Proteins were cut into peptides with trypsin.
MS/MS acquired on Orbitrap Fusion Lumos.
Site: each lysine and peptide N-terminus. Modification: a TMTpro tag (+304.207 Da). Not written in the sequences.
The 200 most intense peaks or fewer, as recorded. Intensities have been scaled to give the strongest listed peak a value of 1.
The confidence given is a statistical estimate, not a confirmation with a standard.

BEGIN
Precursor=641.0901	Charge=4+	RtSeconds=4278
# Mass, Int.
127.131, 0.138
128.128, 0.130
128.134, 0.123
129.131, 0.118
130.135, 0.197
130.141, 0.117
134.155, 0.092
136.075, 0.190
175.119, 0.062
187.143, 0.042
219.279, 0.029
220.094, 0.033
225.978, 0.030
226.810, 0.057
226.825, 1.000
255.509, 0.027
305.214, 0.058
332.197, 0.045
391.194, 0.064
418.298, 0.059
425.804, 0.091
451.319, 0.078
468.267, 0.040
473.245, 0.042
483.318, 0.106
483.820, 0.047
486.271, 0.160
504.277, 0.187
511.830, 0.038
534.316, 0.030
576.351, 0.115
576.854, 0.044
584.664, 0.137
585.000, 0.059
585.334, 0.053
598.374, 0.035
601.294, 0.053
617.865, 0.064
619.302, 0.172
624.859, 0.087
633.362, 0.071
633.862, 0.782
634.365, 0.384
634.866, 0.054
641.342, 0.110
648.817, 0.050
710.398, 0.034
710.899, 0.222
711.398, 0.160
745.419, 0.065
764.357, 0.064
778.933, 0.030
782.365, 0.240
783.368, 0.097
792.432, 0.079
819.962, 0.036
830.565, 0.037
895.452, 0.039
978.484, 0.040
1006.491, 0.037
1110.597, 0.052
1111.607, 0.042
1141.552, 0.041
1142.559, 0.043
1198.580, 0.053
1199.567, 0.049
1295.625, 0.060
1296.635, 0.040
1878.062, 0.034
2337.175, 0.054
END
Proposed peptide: LKDGEDPGYT[-18.0106]LYDLSER (confidence 0.90)
Monoisotopic mass: 2560.3306 Da
Share of listed intensity explained: 66%
Bond coverage: 15 of 16
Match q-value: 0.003
Measured neutral mass: 2560.331 Da
Order taken from the database: S15-E16
Interpreted peaks: 127.131: tag reporter; 128.128: tag reporter; 128.134: tag reporter; 129.131: tag reporter; 130.135: tag reporter; 130.141: tag reporter; 134.155: tag reporter; 136.075: Y immonium; 175.119: y1; 305.214: whole tag; 391.194: y3; 418.298: b1; 425.804: b2^2+; 483.318: b3^2+; 483.820: b3^2+ 13C; 486.271: y4-H2O; 504.277: y4; 511.830: b4^2+; 576.351: b5^2+; 576.854: b5^2+ 13C; 601.294: y5-H2O; 619.302: y5; 624.859: b6-H2O^2+; 633.862: b6^2+; 634.365: b6^2+ 13C; 634.866: b6^2+ 13C2; 710.899: b8^2+; 711.398: b8^2+ 13C; 764.357: y6-H2O; 782.365: y6; 783.368: y6 13C; 792.432: b9^2+; 895.452: y7; 978.484: y8; 1141.552: y9; 1142.559: y9 13C; 1198.580: y10; 1295.625: y11; 1296.635: y11 13C